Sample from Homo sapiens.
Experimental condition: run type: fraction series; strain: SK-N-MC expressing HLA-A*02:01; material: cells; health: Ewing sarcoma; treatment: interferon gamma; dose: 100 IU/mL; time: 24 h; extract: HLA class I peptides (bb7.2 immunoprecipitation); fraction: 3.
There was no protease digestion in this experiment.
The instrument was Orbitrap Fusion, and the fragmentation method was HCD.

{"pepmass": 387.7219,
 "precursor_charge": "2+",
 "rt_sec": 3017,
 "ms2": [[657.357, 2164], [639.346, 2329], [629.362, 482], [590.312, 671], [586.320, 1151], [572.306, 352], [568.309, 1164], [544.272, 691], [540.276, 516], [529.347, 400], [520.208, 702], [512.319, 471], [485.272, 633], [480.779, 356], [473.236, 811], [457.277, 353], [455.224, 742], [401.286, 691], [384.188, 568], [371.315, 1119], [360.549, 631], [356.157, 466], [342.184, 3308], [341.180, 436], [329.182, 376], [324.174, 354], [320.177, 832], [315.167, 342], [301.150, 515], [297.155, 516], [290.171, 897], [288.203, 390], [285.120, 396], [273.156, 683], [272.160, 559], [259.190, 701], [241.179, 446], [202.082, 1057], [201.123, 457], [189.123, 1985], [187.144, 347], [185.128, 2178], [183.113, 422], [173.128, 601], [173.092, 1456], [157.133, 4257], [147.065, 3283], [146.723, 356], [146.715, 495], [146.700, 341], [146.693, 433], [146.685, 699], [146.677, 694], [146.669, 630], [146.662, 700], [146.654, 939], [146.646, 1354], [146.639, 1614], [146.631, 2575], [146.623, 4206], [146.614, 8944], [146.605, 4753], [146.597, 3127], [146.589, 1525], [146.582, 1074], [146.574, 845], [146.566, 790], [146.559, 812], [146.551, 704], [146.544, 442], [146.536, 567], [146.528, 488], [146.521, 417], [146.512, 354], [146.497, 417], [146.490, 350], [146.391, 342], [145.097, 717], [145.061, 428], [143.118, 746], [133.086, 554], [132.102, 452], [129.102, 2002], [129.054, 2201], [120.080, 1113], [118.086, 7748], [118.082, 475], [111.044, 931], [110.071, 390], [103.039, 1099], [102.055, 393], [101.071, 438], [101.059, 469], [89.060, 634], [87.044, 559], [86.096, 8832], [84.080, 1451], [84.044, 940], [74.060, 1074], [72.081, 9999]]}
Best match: ALSGGVTAV - 95%
Elemental formula: C33H59N9O12
Calculated monoisotopic mass: 773.4283 Da
Share of listed intensity explained: 38%
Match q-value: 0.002
Species: Homo sapiens
Precursor neutral mass: 773.429 Da
Order taken from the database: A1-L2, G5-V6
Marked peaks: 118.086 (y1); 189.123 (y2); 290.171 (y3); 590.312 (y7); 185.128 (b2); 272.160 (b3); 329.182 (b4); 485.272 (b6); 586.320 (b7); 657.357 (b8); 572.306 (y7-H2O); 568.309 (b7-H2O); 639.346 (b8-H2O); 157.133 (a2); 457.277 (a6); 629.362 (a8); 202.082 (internal SGG); 301.150 (internal SGGV); 315.167 (internal LSGG); 72.081 (immonium V); 74.060 (immonium T); 86.096 (immonium L/I)